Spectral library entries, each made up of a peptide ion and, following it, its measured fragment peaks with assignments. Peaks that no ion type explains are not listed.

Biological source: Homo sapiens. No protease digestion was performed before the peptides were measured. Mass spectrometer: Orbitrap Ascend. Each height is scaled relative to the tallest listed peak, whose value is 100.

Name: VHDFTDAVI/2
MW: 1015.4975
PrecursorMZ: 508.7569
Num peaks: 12
110.072 8 H immonium
120.081 25 F immonium
132.102 22 y1
213.160 9 y2-H2O
231.171 7 y2
237.135 8 b2
352.163 7 b3
715.313 22 b6
758.349 13 a7
768.331 9 b7-H2O
786.344 100 b7
885.409 33 b8
Reliability: secure